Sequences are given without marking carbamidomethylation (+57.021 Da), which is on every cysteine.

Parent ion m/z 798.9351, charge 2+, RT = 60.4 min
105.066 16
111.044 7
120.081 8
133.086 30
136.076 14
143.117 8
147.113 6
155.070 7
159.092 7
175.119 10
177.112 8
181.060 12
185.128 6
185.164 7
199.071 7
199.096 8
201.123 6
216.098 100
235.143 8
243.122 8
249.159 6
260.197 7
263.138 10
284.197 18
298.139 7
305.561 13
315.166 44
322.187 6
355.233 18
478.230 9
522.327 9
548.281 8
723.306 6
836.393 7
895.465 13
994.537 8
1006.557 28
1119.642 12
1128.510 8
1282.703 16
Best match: SQVYIGNALEYVLK (99%)
Mods: none | Precursor error: -0.2 ppm | Share of listed intensity explained: 53% | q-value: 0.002 | Protein match: Collagen alpha-3(VI) chain (Col6a3, E9PWQ3) | Measured neutral mass: 1595.856 Da | Peptide ends: one end was not made by the enzyme | Residues whose order the peaks leave open: S1-Q2, G6-E10, Y11-V12
Peak assignments:
| m/z | ion |
|---|---|
| 136.076 | Y immonium |
| 147.113 | y1+ |
| 185.128 | internal AL |
| 199.071 | b2-NH3+ |
| 216.098 | b2+ |
| 235.143 | internal VY-CO |
| 260.197 | y2+ |
| 263.138 | internal VY |
| 298.139 | b3-NH3+ |
| 315.166 | b3+ |
| 478.230 | b4+ |
| 522.327 | y4+ |
| 1006.557 | y9+ |
| 1119.642 | y10+ |
| 1282.703 | y11+ |

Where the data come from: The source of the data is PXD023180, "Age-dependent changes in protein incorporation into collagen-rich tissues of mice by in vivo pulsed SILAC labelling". Derived from Mus musculus. Conditions of this sample: treatment: pulsed SILAC heavy lysine diet. Peptides were generated by digestion with trypsin. Precursors were fragmented using HCD.